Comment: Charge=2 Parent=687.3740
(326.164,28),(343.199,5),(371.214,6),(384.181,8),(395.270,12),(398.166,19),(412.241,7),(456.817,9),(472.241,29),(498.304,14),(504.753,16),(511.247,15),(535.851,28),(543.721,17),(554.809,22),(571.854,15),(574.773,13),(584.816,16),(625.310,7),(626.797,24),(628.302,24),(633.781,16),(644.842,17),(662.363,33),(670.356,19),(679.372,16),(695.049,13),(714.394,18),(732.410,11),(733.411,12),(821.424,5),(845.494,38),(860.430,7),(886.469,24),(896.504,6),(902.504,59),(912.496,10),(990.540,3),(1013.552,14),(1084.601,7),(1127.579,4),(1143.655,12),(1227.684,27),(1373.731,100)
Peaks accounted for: y4 at 498.304 | y6 at 732.410 | y7 at 845.494 | y8 at 902.504 | y10 at 1143.655 | b4 at 472.241 | y6-H2O at 714.394 | y9-NH3 at 1013.552 | y11-NH3 at 1227.684 | b5-H2O at 511.247 | b6-NH3 at 625.310 | internal TLQ at 343.199
Call: ETLQGLAYLHTK
Est. probability: 0.90
Alternatives: none found
Mods: none; Molecular formula: C62H100N16O19; Calculated mass: 1372.7351 Da; Precursor error: -1.2 ppm; Explained intensity: 31%; Protein: Mitogen-activated protein kinase kinase kinase kinase 5 (Map4k5, Q8BPM2); Position in protein: 123-134; Taxon: Mus musculus; Residues whose order the peaks leave open: E1-T2, L3-Q4, A7-Y8, L9-K12

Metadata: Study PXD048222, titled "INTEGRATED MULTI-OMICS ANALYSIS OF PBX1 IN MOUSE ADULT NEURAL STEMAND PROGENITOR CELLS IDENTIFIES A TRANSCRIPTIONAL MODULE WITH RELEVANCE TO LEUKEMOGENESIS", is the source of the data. Sample origin: Mus musculus. The digesting enzyme was trypsin. Spectra from timsTOF Pro 2. Processing: isotope clusters collapsed and converted to charge 1; other peaks left as measured.